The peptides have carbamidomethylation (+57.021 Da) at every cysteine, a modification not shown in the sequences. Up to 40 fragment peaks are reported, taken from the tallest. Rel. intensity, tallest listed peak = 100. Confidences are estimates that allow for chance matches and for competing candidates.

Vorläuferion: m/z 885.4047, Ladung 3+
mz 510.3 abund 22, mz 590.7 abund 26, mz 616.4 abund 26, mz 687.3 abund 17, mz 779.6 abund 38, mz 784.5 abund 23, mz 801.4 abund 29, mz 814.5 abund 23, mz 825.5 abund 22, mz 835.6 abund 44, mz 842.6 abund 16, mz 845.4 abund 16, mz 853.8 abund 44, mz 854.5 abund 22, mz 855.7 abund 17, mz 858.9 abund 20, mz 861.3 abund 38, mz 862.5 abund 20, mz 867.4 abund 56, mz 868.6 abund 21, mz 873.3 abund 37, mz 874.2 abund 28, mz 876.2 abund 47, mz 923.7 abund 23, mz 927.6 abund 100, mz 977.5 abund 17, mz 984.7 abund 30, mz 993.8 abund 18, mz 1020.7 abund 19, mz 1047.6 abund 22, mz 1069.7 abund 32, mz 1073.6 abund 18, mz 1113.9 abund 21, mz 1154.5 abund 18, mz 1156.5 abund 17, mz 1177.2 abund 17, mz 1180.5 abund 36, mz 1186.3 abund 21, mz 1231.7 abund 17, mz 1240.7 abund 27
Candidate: CVAWVANPEFGENPEESDIYTAR
Match confidence: fairly high
Mods: only the fixed ones
Chemical formula: C116H168N30O40S
Monoisotopic mass: 2653.1755 Da
Error: +6.3 ppm
Backbone bonds with an ion: 10 of 22
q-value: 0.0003
Measured neutral mass: 2653.192 Da
Annotation:
510.3,y4
616.4,b5
687.3,b6
784.5,b7-NH3
801.4,b7
814.5,y14++
825.5,y7
927.6,y16++
984.7,y17++
1069.7,y19++
1154.5,b20++
1156.5,b10-H2O
1180.5,y10
1231.7,b22-H2O++ or b11
1240.7,b22++

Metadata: The sample is from Magallana gigas. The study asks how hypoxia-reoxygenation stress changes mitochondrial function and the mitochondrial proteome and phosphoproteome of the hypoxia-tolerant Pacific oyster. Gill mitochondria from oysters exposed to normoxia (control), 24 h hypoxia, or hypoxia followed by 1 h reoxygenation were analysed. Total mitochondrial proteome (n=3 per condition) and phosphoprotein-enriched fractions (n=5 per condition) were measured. Conditions of this sample: material: gill mitochondria; extract: phosphoprotein-enriched mitochondrial proteins. The proteins had been digested by trypsin. Fragmentation technique: CID. The fragment scans are low resolution (about ±0.5 m/z).